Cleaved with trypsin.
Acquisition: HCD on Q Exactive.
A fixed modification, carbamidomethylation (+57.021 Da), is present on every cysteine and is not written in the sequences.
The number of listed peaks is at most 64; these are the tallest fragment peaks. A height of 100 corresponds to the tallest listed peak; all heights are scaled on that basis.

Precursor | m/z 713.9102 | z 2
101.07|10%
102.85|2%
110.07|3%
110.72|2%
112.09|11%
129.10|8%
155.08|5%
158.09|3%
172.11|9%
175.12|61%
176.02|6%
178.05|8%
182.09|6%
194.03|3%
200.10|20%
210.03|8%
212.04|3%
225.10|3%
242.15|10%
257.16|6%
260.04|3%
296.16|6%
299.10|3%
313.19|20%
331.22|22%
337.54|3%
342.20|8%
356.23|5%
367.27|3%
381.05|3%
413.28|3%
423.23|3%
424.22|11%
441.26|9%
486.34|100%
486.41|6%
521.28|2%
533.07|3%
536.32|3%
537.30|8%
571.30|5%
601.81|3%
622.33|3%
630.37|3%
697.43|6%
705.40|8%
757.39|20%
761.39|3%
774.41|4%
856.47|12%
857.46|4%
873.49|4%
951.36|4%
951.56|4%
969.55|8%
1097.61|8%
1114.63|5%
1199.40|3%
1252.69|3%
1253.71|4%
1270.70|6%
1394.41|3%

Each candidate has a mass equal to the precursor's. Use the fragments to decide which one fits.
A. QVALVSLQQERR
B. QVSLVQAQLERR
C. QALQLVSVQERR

C fits best. How many b and y ions match? 3 for A, 3 for B and 8 for C.

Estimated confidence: 99%
Fragment annotation:
101.07: a1
112.09: imm. R-NH3
158.09: y1-NH3
172.11: a2
175.12: y1
182.09: b2-H2O
200.10: b2
242.15: internal LQ
296.16: b3-NH3
313.19: b3
331.22: y2
423.23: b4-H2O
424.22: b4-NH3
536.32: b5-H2O
537.30: b5-NH3
571.30: y4-NH3
705.40: precursor-NH3++
757.39: y6-NH3
774.41: y6
856.47: y7-NH3
873.49: y7
969.55: y8-NH3
1097.61: y9-NH3
1114.63: y9
1252.69: b11